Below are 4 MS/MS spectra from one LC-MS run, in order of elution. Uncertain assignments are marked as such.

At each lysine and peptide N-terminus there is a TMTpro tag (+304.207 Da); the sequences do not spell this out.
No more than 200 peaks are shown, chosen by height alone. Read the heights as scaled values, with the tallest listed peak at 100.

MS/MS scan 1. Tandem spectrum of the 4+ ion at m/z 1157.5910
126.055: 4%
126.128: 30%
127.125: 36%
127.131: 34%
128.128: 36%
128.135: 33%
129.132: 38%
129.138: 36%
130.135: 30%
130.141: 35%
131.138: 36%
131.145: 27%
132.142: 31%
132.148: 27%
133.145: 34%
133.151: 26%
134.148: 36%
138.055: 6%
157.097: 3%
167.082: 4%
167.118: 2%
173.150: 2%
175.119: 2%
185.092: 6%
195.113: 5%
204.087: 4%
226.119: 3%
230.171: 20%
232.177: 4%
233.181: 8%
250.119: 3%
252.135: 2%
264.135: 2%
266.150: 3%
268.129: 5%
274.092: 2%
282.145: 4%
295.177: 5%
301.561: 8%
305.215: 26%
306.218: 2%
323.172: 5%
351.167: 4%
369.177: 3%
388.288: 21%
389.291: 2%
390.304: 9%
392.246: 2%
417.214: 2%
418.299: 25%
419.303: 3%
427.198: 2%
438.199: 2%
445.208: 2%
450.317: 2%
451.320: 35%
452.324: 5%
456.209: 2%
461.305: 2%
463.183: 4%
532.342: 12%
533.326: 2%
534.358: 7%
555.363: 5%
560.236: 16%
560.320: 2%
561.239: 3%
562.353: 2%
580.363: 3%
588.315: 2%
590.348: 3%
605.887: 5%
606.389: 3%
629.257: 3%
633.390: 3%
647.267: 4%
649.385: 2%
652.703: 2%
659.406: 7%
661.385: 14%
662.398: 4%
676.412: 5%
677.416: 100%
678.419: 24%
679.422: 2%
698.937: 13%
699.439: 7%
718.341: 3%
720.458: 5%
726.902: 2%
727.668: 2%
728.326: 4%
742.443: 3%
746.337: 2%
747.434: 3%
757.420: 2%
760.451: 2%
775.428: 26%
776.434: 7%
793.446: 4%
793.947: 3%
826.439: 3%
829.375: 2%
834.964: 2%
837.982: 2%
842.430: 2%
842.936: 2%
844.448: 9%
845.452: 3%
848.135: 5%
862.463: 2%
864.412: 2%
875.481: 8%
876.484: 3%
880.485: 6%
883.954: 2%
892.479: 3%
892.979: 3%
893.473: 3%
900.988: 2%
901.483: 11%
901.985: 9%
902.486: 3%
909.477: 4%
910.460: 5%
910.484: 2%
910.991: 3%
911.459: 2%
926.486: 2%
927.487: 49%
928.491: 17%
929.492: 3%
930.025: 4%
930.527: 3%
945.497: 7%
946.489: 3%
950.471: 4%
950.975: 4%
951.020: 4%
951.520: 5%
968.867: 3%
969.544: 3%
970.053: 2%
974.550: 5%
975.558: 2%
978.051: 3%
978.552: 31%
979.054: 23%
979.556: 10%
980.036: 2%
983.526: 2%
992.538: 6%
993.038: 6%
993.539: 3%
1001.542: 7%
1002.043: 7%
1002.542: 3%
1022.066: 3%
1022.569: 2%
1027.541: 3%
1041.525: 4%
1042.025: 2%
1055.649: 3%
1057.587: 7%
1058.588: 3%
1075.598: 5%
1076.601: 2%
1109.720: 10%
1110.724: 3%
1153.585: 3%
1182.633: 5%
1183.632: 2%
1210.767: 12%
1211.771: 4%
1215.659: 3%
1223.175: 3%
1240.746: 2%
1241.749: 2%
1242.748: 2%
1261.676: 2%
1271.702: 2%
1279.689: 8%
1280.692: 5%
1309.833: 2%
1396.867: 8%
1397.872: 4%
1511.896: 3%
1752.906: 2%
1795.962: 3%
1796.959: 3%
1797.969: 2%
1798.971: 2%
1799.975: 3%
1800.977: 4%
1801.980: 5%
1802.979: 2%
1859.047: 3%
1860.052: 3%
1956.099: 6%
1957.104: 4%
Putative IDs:
1) LNENST[+79.9663]PEKT[+79.9663]DVTPSTTSPPSYDSVTKPEK as its M+1 isotope - 0.25
2) LNENST[+79.9663]PEKTDVT[+79.9663]PSTTSPPSYDSVTKPEK as its M+1 isotope - 0.15
3) LNENS[+79.9663]TPEKT[+79.9663]DVTPSTTSPPSYDSVTKPEK as its M+1 isotope - 0.15
4) LNENS[+79.9663]TPEKTDVT[+79.9663]PSTTSPPSYDSVTKPEK as its M+1 isotope - 0.10
The site of the modification is ambiguous.
Labelled peaks, assuming the first: 451.320 y1 +K, 580.363 y2 +E, 677.416 y3 +P, 1109.720 y4 +K, 555.363 y4(2+), 1210.767 y5 +T, 605.887 y5(2+), 1309.833 y6 +V, 1396.867 y7 +S, 698.937 y7(2+), 1511.896 y8 +D, 837.982 y9(2+) +Y, 1859.047 y11 +PS, 930.025 y11(2+), 1956.099 y12 +P, 978.552 y12(2+), 652.703 y12(3+), 1022.066 y13(2+) +S, 418.299 b1 +L, 532.342 b2 +N, 661.385 b3 +E, 775.428 b4 +N, 862.463 b5 +S, 562.353 y2-H2O, 659.406 y3-H2O, 969.544 y12-H2O(2+), 757.420 b4-H2O, 844.448 b5-H2O, 945.497 b6-H3PO4, 842.430 b9-H2O(2+), 950.471 b11-H3PO4(2+), 390.304 a1, 633.390 a3, 747.434 a4, 157.097 PS-CO internal, 167.082 PS-H2O internal, 167.118 PP-CO internal, 185.092 PS internal, 195.113 PP internal, 264.135 SPP-H2O internal, 282.145 SPP internal, 369.177 SPPS internal, 445.208 PPSY internal, 463.183 PSYD internal, 534.358 TK internal, 560.236 PPSYD internal, 647.267 PPSYDS internal, 720.458 SVTK internal, 760.451 TKPE internal, 305.215 whole tag, 126.128 reporter ion, 127.125 reporter ion, 127.131 reporter ion, 128.128 reporter ion, 128.135 reporter ion, 129.132 reporter ion, 129.138 reporter ion, 130.135 reporter ion, 130.141 reporter ion, 131.138 reporter ion, 131.145 reporter ion, 132.142 reporter ion, 132.148 reporter ion, 133.145 reporter ion, 133.151 reporter ion, 134.148 reporter ion, 306.218 whole tag 13C, 419.303 b1 13C, 452.324 y1 13C, 561.239 PPSYD internal 13C, 606.389 y5(2+) 13C, 678.419 y3 13C, 679.422 y3 13C2, 699.439 y7(2+) 13C, 776.434 b4 13C, 842.936 b9-H2O(2+) 13C, 845.452 b5-H2O 13C, 930.527 y11(2+) 13C, 950.975 b11-H3PO4(2+) 13C, 970.053 y12-H2O(2+) 13C, 979.054 y12(2+) 13C, 979.556 y12(2+) 13C2, 1022.569 y13(2+) 13C, 1110.724 y4 13C, 1211.771 y5 13C, 1397.872 y7 13C, 1860.052 y11 13C, 1957.104 y12 13C

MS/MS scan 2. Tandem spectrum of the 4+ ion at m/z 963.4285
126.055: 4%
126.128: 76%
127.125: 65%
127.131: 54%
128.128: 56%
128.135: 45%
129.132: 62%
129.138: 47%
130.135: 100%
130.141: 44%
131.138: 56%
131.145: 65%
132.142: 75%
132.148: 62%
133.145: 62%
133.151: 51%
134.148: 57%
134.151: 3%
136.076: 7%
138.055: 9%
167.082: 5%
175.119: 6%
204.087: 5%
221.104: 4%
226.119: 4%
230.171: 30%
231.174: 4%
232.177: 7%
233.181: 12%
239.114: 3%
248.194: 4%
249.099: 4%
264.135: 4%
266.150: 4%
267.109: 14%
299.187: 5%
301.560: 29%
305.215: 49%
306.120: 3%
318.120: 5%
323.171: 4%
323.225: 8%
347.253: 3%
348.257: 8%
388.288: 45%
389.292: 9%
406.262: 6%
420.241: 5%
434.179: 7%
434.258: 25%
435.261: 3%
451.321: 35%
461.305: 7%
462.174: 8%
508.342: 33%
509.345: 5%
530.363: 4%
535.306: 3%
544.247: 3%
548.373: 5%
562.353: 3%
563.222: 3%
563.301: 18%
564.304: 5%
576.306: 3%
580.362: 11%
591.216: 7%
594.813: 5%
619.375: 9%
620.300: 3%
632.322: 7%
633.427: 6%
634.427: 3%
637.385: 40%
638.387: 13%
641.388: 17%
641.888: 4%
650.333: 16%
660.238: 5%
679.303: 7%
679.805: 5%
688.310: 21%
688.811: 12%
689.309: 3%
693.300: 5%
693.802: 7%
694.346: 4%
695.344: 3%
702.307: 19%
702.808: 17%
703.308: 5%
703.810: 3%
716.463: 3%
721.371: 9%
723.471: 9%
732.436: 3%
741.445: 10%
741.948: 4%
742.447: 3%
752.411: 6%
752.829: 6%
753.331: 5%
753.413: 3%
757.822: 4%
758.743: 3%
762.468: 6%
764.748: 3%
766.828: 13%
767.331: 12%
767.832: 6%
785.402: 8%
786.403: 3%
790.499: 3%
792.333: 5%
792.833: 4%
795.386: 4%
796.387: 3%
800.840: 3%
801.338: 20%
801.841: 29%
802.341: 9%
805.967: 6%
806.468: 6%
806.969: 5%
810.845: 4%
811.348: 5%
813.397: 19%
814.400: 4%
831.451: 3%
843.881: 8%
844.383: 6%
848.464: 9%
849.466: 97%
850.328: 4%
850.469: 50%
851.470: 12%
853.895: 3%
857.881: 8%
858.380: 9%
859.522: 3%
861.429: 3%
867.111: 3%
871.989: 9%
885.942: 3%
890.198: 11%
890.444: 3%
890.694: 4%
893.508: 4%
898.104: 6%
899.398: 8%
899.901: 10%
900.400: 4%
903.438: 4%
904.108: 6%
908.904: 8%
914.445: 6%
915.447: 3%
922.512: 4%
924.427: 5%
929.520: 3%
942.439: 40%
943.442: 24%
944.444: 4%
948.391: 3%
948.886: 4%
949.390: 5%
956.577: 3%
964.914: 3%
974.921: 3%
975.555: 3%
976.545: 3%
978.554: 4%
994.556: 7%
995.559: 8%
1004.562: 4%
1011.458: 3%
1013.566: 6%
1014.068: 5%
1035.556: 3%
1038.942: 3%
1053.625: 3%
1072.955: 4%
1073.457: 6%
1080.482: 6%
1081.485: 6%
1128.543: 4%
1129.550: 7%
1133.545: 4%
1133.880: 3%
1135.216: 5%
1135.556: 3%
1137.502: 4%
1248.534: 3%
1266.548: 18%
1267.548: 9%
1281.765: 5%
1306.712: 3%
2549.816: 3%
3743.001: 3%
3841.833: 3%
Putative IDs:
1) EESYES[+79.9663]S[+79.9663]GEHES[+79.9663]LTMESLKPDEGK - 0.55
2) EESYESS[+79.9663]GEHES[+79.9663]LT[+79.9663]MESLKPDEGK - 0.15
3) EESYES[+79.9663]S[+79.9663]GEHESLT[+79.9663]MESLKPDEGK - 0.10
4) EESYES[+79.9663]SGEHES[+79.9663]LT[+79.9663]MESLKPDEGK - 0.05
The site of the modification is ambiguous.
From protein: Microtubule-associated protein 2 (Map2, P20357) | Protein positions: 1134-1157
Labelled peaks, assuming the first: 451.321 y1 +K, 508.342 y2 +G, 637.385 y3 +E, 752.411 y4 +D, 849.466 y5 +P, 1281.765 y6 +K, 641.388 y6(2+), 741.445 y8(2+) +SL, 805.967 y9(2+) +E, 978.554 y12(2+) +LTM, 434.258 b1 +E, 563.301 b2 +E, 650.333 b3 +S, 813.397 b4 +Y, 942.439 b5 +E, 619.375 y3-H2O, 831.451 y5-H2O, 732.436 y8-H2O(2+), 632.322 b3-H2O, 795.386 b4-H2O, 924.427 b5-H2O, 1011.458 b6-H3PO4, 406.262 a1, 535.306 a2, 785.402 a4, 914.445 a5, 633.427 SLK internal, 762.468 ESLK internal, 136.076 Y immonium, 305.215 whole tag, 126.128 reporter ion, 127.125 reporter ion, 127.131 reporter ion, 128.128 reporter ion, 128.135 reporter ion, 129.132 reporter ion, 129.138 reporter ion, 130.135 reporter ion, 130.141 reporter ion, 131.138 reporter ion, 131.145 reporter ion, 132.142 reporter ion, 132.148 reporter ion, 133.145 reporter ion, 133.151 reporter ion, 134.148 reporter ion, 134.151 reporter ion, 435.261 b1 13C, 509.345 y2 13C, 564.304 b2 13C, 634.427 SLK internal 13C, 638.387 y3 13C, 641.888 y6(2+) 13C, 741.948 y8(2+) 13C, 742.447 y8(2+) 13C2, 753.413 y4 13C, 786.403 a4 13C, 796.387 b4-H2O 13C, 806.468 y9(2+) 13C, 806.969 y9(2+) 13C2, 814.400 b4 13C, 850.469 y5 13C, 851.470 y5 13C2, 915.447 a5 13C, 943.442 b5 13C, 944.444 b5 13C2

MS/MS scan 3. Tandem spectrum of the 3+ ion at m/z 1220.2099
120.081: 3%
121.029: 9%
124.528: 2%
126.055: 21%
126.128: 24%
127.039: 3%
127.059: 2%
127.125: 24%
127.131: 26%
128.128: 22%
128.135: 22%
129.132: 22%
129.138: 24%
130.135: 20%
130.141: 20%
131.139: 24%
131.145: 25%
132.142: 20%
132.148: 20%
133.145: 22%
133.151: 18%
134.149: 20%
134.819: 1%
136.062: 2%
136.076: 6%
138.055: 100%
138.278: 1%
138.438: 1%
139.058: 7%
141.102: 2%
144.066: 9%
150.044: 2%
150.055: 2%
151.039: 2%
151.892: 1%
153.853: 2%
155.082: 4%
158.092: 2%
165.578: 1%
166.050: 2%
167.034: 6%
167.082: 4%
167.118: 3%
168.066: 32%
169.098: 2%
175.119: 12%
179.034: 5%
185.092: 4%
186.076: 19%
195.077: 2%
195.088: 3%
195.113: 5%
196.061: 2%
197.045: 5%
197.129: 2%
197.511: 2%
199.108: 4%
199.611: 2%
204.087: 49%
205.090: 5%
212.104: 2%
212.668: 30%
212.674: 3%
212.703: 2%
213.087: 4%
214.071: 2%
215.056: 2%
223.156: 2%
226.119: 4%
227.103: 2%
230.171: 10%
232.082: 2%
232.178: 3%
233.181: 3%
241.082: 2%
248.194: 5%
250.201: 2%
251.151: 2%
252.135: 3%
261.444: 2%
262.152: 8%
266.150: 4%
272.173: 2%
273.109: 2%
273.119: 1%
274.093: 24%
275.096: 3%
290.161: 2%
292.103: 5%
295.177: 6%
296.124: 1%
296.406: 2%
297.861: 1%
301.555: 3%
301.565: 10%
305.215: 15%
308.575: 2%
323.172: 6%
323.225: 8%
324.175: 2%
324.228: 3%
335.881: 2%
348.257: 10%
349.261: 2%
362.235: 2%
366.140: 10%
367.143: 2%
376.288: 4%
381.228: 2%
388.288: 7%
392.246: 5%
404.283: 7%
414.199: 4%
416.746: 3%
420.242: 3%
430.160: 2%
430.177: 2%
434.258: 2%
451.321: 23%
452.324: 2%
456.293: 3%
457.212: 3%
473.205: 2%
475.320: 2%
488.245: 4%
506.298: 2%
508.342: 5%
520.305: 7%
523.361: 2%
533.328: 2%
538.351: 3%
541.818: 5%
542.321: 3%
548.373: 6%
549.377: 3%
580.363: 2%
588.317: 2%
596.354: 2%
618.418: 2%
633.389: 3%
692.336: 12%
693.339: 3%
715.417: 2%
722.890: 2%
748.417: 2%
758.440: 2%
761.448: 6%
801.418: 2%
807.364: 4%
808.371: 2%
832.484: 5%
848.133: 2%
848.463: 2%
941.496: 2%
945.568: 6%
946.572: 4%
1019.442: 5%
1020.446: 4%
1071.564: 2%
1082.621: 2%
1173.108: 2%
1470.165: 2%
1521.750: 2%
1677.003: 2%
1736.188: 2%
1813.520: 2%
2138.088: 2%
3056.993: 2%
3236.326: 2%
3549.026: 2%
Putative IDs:
1) SQLQALHIGM[+15.9949]DSSSIGS[+79.9663]GPGDAEPDDGFPESR as its M+1 isotope - 0.50
2) SQLQALHIGM[+15.9949]DSSS[+79.9663]IGSGPGDAEPDDGFPESR as its M+1 isotope - 0.20
3) SQLQALHIGM[+15.9949]DSS[+79.9663]SIGSGPGDAEPDDGFPESR as its M+1 isotope - 0.15
The site of the modification is ambiguous.
From protein: Rho-associated protein kinase 2 (Rock2, P70336) | Protein positions: 1121-1152
Labelled peaks, assuming the first: 175.119 y1 +R, 262.152 y2 +S, 488.245 y4 +PE, 692.336 y6 +GF, 807.364 y7 +D, 1019.442 y9 +PD, 392.246 b1 +S, 520.305 b2 +Q, 633.389 b3 +L, 761.448 b4 +Q, 832.484 b5 +A, 945.568 b6 +L, 1082.621 b7 +H, 541.818 b7(2+), 801.418 b12(2+), 158.092 y1-NH3, 120.081 F immonium, 305.215 whole tag, 126.128 reporter ion, 127.125 reporter ion, 127.131 reporter ion, 128.128 reporter ion, 128.135 reporter ion, 129.132 reporter ion, 129.138 reporter ion, 130.135 reporter ion, 130.141 reporter ion, 131.139 reporter ion, 131.145 reporter ion, 132.142 reporter ion, 132.148 reporter ion, 133.145 reporter ion, 133.151 reporter ion, 134.149 reporter ion, 542.321 b7(2+) 13C, 693.339 y6 13C, 808.371 y7 13C, 946.572 b6 13C, 1020.446 y9 13C

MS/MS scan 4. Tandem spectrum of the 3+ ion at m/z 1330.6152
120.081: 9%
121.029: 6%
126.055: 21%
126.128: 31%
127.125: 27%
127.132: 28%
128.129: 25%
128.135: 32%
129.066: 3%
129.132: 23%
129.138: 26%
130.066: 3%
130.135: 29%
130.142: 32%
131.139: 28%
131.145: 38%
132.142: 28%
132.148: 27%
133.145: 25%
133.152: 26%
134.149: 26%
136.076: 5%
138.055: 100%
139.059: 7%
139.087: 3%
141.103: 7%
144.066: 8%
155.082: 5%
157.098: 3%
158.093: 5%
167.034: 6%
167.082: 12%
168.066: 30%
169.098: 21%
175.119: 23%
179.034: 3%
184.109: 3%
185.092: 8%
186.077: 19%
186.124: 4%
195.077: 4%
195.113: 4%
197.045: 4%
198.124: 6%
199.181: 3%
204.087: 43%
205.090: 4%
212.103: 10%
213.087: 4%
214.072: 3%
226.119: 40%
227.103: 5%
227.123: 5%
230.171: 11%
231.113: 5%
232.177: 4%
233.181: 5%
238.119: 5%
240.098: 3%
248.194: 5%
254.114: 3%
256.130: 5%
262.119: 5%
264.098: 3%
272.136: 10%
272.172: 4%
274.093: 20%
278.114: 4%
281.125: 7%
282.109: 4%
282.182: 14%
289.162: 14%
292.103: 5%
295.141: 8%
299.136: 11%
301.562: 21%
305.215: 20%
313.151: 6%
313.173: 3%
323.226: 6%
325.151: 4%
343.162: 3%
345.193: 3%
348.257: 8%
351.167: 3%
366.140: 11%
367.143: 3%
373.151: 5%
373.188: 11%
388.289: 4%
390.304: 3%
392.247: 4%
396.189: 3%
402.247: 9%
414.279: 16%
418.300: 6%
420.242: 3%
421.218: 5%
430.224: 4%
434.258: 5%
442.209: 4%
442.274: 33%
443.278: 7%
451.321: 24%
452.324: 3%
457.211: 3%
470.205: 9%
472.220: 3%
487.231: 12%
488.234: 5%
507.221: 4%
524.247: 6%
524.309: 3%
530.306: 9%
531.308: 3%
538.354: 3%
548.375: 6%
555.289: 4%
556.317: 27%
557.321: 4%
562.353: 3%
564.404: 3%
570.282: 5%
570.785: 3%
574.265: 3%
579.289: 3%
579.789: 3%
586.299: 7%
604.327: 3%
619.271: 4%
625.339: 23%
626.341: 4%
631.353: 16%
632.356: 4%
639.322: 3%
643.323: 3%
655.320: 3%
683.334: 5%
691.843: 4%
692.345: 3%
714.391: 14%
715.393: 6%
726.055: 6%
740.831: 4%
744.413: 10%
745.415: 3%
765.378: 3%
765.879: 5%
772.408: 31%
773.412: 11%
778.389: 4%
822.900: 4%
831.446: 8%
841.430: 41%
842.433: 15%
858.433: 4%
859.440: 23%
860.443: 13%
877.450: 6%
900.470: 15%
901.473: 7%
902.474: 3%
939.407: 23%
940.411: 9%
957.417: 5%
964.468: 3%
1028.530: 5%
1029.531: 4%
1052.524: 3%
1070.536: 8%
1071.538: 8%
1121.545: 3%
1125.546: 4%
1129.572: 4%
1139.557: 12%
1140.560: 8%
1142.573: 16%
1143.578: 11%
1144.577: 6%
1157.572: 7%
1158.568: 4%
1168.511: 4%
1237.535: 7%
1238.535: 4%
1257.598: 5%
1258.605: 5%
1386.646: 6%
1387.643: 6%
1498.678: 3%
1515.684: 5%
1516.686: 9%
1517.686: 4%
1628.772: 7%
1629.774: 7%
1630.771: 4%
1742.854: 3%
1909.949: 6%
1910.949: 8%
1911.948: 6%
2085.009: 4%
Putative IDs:
1) HNS[+79.9663]FSPNSPQFNVSSPALLEEDNQWM[+15.9949]TQINR as its M+2 isotope - 0.35
2) HNSFS[+79.9663]PNSPQFNVSSPALLEEDNQWM[+15.9949]TQINR as its M+2 isotope - 0.20
3) HNS[+79.9663]FSPNSPQFNVSSPALLEEDN[+0.9840]QWM[+15.9949]TQINR as its M+1 isotope - 0.20
4) HNS[+79.9663]FSPNSPQFN[+0.9840]VSSPALLEEDNQWM[+15.9949]TQINR as its M+1 isotope - 0.05
Labelled peaks, assuming the first: 175.119 y1 +R, 289.162 y2 +N, 402.247 y3 +I, 530.306 y4 +Q, 631.353 y5 +T, 778.389 y6 +M[+15.9949], 964.468 y7 +W, 442.274 b1 +H, 556.317 b2 +N, 957.417 b5 +S[+79.9663]FS, 1168.511 b7 +PN, 740.831 b10(2+) +SPQ, 158.093 y1-NH3, 272.136 y2-NH3, 714.391 y6-CH4SO, 900.470 y7-CH4SO, 1028.530 y8-CH4SO, 1142.573 y9-CH4SO, 1257.598 y10-CH4SO, 1386.646 y11-CH4SO, 1515.684 y12-CH4SO, 1628.772 y13-CH4SO, 1909.949 y16-CH4SO, 625.339 b3-H3PO4, 313.173 b3-H3PO4(2+), 772.408 b4-H3PO4, 859.440 b5-H3PO4, 939.407 b5-H2O, 430.224 b5-H3PO4(2+), 470.205 b5-H2O(2+), 1070.536 b7-H3PO4, 1157.572 b8-H3PO4, 1237.535 b8-H2O, 579.289 b8-H3PO4(2+), 619.271 b8-H2O(2+), 691.843 b10-H3PO4(2+), 765.378 b11-H3PO4(2+), 1742.854 b13-H3PO4, 2085.009 b17-H3PO4, 414.279 a1, 238.119 SPA-H2O internal, 256.130 SPA internal, 281.125 SPN-H2O internal, 282.182 PAL internal, 295.141 SPQ-H2O internal, 299.136 SPN internal, 313.151 SPQ internal, 343.162 SSPA internal, 373.188 PQF internal, 396.189 PNSP internal, 487.231 PQFN internal, 524.247 PNSPQ internal, 524.309 PALLE internal, 586.299 PQFNV internal, 120.081 F immonium, 305.215 whole tag, 126.128 reporter ion, 127.125 reporter ion, 127.132 reporter ion, 128.129 reporter ion, 128.135 reporter ion, 129.132 reporter ion, 129.138 reporter ion, 130.135 reporter ion, 130.142 reporter ion, 131.139 reporter ion, 131.145 reporter ion, 132.142 reporter ion, 132.148 reporter ion, 133.145 reporter ion, 133.152 reporter ion, 134.149 reporter ion, 443.278 b1 13C, 488.234 PQFN internal 13C, 531.308 y4 13C, 557.321 b2 13C, 579.789 b8-H3PO4(2+) 13C, 626.341 b3-H3PO4 13C, 632.356 y5 13C, 692.345 b10-H3PO4(2+) 13C, 715.393 y6-CH4SO 13C, 765.879 b11-H3PO4(2+) 13C, 773.412 b4-H3PO4 13C, 860.443 b5-H3PO4 13C, 901.473 y7-CH4SO 13C, 902.474 y7-CH4SO 13C2, 940.411 b5-H2O 13C, 1029.531 y8-CH4SO 13C, 1071.538 b7-H3PO4 13C, 1143.578 y9-CH4SO 13C, 1144.577 y9-CH4SO 13C2, 1158.568 b8-H3PO4 13C, 1238.535 b8-H2O 13C, 1258.605 y10-CH4SO 13C, 1387.643 y11-CH4SO 13C, 1516.686 y12-CH4SO 13C, 1517.686 y12-CH4SO 13C2, 1629.774 y13-CH4SO 13C, 1630.771 y13-CH4SO 13C2, 1910.949 y16-CH4SO 13C, 1911.948 y16-CH4SO 13C2

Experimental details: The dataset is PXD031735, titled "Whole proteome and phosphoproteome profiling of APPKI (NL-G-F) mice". Sample from Mus musculus. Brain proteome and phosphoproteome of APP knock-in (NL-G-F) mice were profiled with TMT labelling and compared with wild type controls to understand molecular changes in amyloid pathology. Brains lysed, digested, labeled with 16 TMT tags and pooled; basic pH RP fractionation, 95% phosphopeptide enrichment and 5% whole proteome; nano-LC 2.5 h (proteome) or 4 h (phospho) gradient on Q Exactive HF. Proteins were subjected to digestion with trypsin. MS instrument: Q Exactive HF | fragmentation: HCD.